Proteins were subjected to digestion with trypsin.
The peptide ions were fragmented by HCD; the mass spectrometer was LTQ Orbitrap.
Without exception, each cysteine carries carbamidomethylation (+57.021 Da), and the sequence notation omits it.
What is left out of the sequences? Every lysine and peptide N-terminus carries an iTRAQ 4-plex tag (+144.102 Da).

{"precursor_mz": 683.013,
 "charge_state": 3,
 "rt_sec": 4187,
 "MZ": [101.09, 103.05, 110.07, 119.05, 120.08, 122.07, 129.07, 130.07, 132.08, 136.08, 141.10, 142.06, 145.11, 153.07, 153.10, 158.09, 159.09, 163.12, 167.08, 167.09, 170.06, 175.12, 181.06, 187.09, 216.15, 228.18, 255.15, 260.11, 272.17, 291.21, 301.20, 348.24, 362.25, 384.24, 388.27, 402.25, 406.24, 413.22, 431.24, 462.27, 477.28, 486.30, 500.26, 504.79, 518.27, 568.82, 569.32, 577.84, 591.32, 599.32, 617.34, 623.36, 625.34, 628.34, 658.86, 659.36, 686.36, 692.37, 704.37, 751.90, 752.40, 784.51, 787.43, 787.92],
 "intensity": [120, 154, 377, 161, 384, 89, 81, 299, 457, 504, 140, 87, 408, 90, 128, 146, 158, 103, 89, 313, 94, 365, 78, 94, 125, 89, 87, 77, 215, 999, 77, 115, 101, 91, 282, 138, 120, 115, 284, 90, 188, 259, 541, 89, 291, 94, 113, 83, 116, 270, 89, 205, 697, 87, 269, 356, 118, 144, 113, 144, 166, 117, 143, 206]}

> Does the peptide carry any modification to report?
Yes (oxidation on M6).

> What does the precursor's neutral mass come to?
M = (m/z − 1.00728) × 3 = 2046.017 Da.

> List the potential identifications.
VIEHIM[+15.9949]EDLDTNADK - 99%

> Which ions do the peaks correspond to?
291.21 y1, 145.11 whole tag, 110.07 Imm-H, 486.30 b3, 623.36 b4, 477.28 y3, 692.37 y5, 406.24 y2, 591.32 y4

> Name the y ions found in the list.
y1, y2, y3, y4 and y5.

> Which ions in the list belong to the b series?
b3 and b4.

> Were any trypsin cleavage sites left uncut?
No, none.